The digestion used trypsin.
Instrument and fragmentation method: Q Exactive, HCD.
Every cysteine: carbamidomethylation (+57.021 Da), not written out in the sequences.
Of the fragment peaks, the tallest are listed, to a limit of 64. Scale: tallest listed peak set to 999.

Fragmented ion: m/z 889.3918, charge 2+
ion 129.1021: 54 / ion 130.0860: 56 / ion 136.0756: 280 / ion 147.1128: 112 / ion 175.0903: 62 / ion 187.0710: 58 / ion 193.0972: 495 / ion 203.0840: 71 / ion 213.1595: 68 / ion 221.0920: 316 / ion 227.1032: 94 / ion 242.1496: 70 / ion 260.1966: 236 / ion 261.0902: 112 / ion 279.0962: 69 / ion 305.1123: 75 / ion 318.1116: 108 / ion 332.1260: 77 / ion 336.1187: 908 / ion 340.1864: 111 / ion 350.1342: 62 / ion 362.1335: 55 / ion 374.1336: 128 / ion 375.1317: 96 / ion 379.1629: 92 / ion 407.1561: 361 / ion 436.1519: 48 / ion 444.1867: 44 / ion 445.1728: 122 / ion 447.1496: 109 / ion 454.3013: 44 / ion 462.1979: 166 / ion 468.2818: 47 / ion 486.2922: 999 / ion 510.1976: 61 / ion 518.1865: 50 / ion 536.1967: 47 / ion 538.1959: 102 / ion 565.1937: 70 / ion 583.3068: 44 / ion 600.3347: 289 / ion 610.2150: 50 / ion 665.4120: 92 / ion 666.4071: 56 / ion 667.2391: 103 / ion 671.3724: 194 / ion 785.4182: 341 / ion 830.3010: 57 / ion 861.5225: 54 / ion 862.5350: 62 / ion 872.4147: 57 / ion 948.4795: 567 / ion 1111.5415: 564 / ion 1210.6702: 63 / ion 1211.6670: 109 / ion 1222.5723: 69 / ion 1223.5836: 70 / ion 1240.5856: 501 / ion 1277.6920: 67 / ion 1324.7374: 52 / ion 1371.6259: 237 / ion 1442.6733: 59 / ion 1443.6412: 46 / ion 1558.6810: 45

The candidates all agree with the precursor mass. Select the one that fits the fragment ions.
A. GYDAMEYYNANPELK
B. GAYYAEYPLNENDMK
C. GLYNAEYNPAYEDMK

GYDAMEYYNANPELK, choice A. Matched ions (b and y): 17 for A, 1 for B and 1 for C.

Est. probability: 99%
Ion assignments:
mz,ion
129.1021,y1-18
130.0860,y1-17
136.0756,Y immonium
147.1128,y1
187.0710,int DA
193.0972,a2
203.0840,b2-18
221.0920,b2
227.1032,int PE
260.1966,y2
261.0902,int ME
279.0962,int YD
318.1116,b3-18
332.1260,int AME
336.1187,b3
340.1864,int PEL
350.1342,int YDA
379.1629,a4
407.1561,b4
468.2818,y4-18
486.2922,y4
510.1976,a5
538.1959,b5
583.3068,y5-17
600.3347,y5
667.2391,b6
671.3724,y6
785.4182,y7
830.3010,b7
948.4795,y8
1111.5415,y9
1222.5723,y10-18
1223.5836,y10-18+i
1240.5856,y10
1371.6259,y11
1442.6733,y12